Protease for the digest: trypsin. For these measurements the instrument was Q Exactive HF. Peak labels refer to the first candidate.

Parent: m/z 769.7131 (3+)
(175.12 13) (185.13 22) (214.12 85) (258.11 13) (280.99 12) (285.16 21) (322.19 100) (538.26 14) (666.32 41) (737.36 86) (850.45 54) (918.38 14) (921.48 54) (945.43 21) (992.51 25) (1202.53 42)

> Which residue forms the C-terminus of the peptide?
Arginine, R.

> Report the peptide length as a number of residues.
A total of 22 residues.

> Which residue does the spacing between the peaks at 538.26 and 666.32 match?
The residue matching the gap of 128.06 is glutamine (Q), residue mass 128.06.

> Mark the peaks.
175.12 (y1) | 185.13 (internal LA) | 214.12 (b2) | 258.11 (internal AAD) | 285.16 (b3) | 322.19 (y2) | 538.26 (y4) | 666.32 (y5) | 737.36 (y6) | 850.45 (y7) | 921.48 (y8) | 945.43 (b9) | 992.51 (y9) | 1202.53 (b12)

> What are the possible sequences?
VNAPDTEAFAADLAALAQTDFR, firm

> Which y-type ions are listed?
y1, y2, y4, y5, y6, y7, y8 and y9.

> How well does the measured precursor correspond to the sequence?
The theoretical value, m/z 769.7132, yields a relative error of -0.2 ppm.

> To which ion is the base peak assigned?
Identity of m/z 322.19: y2 - the last 2 residues (FR), charge 1+.

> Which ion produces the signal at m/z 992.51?
Ion y9 is the peak at m/z 992.51: the last 9 residues (AALAQTDFR), charge 1+.